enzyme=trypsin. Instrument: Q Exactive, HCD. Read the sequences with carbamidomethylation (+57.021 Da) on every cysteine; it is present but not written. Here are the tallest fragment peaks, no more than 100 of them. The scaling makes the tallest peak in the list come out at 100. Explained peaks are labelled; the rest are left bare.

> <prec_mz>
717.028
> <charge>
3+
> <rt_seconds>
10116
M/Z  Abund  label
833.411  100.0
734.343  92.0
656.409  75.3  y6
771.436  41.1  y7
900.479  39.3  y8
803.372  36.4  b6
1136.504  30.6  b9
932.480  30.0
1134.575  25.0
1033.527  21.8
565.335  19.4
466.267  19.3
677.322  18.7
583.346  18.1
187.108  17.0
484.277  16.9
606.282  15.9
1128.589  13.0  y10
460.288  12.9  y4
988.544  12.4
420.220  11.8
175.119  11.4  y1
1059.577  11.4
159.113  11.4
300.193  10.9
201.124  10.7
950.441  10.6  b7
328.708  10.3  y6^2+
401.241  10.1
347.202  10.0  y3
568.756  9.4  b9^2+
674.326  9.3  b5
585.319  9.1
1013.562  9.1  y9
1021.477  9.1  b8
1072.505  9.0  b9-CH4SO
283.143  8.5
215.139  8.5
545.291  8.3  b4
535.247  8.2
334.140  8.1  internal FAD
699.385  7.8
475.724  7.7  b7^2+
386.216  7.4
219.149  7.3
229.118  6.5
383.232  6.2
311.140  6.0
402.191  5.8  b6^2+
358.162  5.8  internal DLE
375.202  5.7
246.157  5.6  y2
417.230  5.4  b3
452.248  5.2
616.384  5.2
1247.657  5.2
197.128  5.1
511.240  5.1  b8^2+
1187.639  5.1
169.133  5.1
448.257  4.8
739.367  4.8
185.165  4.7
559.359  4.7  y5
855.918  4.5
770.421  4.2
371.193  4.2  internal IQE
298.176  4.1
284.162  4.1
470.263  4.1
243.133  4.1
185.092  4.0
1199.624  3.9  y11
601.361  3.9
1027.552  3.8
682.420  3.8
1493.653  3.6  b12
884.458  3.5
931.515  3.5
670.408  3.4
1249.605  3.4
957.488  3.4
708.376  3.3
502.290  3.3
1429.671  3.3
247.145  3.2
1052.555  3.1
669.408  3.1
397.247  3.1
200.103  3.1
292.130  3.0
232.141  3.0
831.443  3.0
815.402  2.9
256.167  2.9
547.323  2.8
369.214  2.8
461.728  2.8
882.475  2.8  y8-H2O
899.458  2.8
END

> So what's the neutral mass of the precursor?
2148.062 Da, the result of (m/z minus 1.00728) times 3.

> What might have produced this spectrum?
RM(+15.99)IQEEFADLEDPVLTAR (confidence 99%)
Probably mixed in: FVQAGSEVSALLGR [z=2] - y2 232.14, b2 247.15, b3 375.20, y9 931.52, y10 988.54, y11 1059.58, y12 1187.64